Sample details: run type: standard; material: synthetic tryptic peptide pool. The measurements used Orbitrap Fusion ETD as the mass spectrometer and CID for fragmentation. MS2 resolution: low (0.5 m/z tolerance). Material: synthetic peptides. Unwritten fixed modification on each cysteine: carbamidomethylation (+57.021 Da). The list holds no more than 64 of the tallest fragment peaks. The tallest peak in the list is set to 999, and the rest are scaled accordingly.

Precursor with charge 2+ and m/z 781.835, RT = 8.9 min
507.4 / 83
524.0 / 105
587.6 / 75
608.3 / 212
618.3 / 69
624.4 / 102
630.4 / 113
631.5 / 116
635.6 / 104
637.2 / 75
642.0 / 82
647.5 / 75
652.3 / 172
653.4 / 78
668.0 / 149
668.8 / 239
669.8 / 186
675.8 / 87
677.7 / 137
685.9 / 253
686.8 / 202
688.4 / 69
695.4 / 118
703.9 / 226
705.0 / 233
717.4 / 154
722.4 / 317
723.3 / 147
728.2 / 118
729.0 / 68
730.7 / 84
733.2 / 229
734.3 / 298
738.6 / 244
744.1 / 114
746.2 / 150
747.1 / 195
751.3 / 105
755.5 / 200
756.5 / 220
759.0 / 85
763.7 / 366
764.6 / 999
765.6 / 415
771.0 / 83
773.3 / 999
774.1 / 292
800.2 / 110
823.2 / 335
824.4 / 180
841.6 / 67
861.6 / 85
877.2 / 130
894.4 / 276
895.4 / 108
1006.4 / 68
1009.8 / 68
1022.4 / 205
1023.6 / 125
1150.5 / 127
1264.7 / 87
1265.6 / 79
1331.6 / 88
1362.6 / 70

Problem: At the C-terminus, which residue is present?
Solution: Arginine, written R.

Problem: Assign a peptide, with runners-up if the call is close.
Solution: SPNNQQATNTCDGR (prob. 0.99)

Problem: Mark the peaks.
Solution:
- parent-H2O++, 773.3
- y7, 823.2
- y6, 722.4
- y8, 894.4
- y13++, 738.6
- y5, 608.3
- y9, 1022.4
- b6-NH3, 652.3
- y10, 1150.5
- y9 iso1, 1023.6
- y8 iso1, 895.4
- b12, 1331.6
- y11, 1264.7
- y4, 507.4
- y11 iso1, 1265.6
- b6-NH3 iso1, 653.4
- b8, 841.6

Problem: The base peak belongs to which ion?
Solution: What appears at m/z 773.3 is parent-H2O++, namely the whole peptide after loss of water.

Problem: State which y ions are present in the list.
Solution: y4, y5, y6, y7, y8, y9, y10, y11 and y13.

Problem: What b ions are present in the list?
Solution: b8 and b12.

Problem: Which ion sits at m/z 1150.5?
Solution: The peak at m/z 1150.5 is assigned to y10, which represents the last 10 residues (QQATNTCDGR), charge 1+.